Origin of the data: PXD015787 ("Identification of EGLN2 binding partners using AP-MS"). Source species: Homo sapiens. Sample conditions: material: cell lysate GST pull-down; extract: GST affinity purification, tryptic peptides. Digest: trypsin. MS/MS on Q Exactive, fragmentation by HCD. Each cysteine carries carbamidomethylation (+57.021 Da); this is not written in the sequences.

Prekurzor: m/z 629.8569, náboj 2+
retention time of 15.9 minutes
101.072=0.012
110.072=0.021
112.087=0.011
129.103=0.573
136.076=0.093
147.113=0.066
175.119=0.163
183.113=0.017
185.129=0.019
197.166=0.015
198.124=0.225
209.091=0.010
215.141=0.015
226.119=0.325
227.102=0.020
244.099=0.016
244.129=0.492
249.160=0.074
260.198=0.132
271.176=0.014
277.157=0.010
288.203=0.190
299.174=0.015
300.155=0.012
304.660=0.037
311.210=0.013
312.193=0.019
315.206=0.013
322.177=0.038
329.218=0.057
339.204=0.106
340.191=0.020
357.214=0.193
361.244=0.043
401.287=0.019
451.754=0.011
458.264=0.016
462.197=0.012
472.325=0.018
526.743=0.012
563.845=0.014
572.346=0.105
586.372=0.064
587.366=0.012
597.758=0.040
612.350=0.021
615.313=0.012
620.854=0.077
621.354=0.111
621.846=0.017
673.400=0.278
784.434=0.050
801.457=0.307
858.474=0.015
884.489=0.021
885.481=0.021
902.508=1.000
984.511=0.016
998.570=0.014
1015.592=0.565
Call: N[+0.9840]KITQSNAILR (confident, 99%)
Modifications: deamidation on N1 | Error: -3.9 ppm | Share of listed intensity explained: 73% | Backbone bonds with an ion: 10 of 10 | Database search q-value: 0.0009 | Protein match: Glutathione S-transferase Mu 3 (GSTM3, P21266) | Species: Homo sapiens | Neutral mass: 1257.699 Da | Order taken from the database: none
Annotated peaks:
902.508  y8
1015.592  y9
244.129  b2
226.119  b2-H2O
801.457  y7
673.400  y6
357.214  b3
288.203  y2
175.119  y1
621.354  prec-H2O++ M+1
339.204  b3-H2O
572.346  y10++
620.854  prec-H2O++
586.372  y5
329.218  a3
784.434  y7-NH3
884.489  y8-H2O
885.481  y8-NH3
227.102  b2-NH3
340.191  b3-NH3
401.287  y3
185.129  int. AI
472.325  y4
458.264  b4
215.141  int. IT
299.174  int. NAI
998.570  y9-NH3
271.176  y2-NH3
101.072  Q immonium
451.754  y8++
112.087  R-NH3 immonium